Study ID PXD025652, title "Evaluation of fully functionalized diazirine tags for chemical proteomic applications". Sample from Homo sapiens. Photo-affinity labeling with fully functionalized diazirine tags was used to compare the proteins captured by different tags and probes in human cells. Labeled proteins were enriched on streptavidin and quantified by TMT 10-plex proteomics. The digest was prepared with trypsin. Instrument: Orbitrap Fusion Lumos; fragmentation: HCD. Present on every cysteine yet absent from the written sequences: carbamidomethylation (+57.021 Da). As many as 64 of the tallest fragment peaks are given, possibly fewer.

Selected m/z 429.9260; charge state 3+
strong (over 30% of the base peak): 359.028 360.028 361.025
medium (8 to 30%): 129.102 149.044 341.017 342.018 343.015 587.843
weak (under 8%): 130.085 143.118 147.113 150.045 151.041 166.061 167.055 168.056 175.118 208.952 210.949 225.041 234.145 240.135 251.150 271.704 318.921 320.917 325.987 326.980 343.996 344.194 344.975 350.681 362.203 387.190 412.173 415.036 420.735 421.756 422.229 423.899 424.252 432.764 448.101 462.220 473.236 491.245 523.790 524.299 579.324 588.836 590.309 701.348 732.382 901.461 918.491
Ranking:
1) IKKTVQVEQSK	fairly high
PTMs: none | Elemental formula: C56H102N16O18 | Error: +0.3 ppm | Bonds covered: 8 of 10 | Protein match: Septin-7 (SEPTIN7, Q16181)
Peak identities: y1-H2O = 129.10, y1-NH3 = 130.09, y1 = 147.11, y2 = 234.15, y3-H2O = 344.19, y6-H2O²⁺ = 350.68, y3 = 362.20, prec-NH3³⁺ = 424.25, y4-H2O = 473.24, y4 = 491.25, y9²⁺ = 523.79, y10-NH3²⁺ = 579.32, y10²⁺ = 587.84, y5 = 590.31, y6-NH3 = 701.35, y8-NH3 = 901.46, y8 = 918.49